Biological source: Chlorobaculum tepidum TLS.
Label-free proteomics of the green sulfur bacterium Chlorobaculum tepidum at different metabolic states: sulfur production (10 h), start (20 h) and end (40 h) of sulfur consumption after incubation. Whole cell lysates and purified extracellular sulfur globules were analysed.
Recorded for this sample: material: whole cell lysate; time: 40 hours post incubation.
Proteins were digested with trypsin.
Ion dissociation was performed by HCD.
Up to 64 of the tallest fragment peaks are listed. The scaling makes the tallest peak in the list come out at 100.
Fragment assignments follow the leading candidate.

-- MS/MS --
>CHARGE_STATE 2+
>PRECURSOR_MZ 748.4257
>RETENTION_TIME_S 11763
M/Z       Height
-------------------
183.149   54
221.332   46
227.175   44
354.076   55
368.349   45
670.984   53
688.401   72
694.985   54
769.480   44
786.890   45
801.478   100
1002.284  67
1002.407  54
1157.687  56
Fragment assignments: 801.478 is y7+, 688.401 is y6+, 1157.687 is y10+
Candidate peptides: {"(pyro)-QNILDKLLEAISR": "90%"}
PTMs: cyclisation to pyroglutamate on the N-terminus; Formula: C66H114N18O21; Precursor mass error: -2.5 ppm; Bonds covered: 3 of 12; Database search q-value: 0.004; Species: Chlorobaculum tepidum